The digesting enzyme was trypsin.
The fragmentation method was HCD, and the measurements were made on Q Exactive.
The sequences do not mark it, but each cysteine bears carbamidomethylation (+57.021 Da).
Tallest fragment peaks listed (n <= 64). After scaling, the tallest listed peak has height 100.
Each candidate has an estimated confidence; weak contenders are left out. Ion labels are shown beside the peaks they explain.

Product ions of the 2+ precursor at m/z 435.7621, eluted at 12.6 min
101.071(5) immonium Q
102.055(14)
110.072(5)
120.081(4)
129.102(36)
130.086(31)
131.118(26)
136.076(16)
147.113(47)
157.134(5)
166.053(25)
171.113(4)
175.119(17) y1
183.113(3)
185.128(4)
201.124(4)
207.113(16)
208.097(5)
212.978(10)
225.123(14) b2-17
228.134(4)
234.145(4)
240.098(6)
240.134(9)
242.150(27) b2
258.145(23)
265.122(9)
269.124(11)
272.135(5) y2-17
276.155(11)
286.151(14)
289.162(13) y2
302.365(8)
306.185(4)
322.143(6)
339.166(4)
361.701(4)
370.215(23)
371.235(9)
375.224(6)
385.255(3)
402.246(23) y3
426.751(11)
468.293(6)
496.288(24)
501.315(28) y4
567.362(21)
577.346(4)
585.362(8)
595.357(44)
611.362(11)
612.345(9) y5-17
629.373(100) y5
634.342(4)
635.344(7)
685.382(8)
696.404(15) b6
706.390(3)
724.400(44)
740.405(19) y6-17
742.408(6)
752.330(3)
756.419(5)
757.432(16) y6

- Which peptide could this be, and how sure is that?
  IQQVINR
Estimated confidence: 99%

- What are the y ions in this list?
  y1, y2, y3, y4, y5 and y6.